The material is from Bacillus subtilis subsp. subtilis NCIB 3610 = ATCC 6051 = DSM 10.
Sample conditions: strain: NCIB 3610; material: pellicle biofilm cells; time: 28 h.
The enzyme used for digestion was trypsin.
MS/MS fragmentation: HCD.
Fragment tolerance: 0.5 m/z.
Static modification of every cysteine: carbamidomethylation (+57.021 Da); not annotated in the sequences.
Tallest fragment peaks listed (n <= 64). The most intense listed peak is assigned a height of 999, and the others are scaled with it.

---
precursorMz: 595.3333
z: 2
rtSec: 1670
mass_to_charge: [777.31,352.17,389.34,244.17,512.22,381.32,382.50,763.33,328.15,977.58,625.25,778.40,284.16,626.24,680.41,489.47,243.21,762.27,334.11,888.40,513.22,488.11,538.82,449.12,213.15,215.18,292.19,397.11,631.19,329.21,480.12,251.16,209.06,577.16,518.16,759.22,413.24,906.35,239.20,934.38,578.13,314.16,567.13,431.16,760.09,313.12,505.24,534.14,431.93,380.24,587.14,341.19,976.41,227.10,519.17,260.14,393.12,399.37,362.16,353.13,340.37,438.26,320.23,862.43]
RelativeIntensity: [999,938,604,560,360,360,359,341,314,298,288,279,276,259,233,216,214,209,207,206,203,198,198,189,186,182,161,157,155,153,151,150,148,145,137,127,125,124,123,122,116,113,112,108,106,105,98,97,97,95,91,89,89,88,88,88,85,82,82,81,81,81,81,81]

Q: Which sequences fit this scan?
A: VAIEPPADHIK
Reliability: 0.90
Competing matches: VIAEPPADHIK (0.05)

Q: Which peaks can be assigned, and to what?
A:
m/z 260.14: y(2)
m/z 397.11: y(3)
m/z 512.22: y(4)
m/z 292.19: y(5)^2
m/z 680.41: y(6)
m/z 777.31: y(7)
m/z 389.34: y(7)^2
m/z 906.35: y(8)
m/z 284.16: b(3)
m/z 413.24: b(4)
m/z 778.40: y(7)+i

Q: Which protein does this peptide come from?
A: Uncharacterized protein YdcI (ydcI, O31489), residues 240 to 250.

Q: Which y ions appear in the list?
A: y2, y3, y4, y5, y6, y7 and y8.

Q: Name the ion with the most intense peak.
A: mz=777.31; ion=y(7); description=the last 7 residues (PPADHIK), charge 1+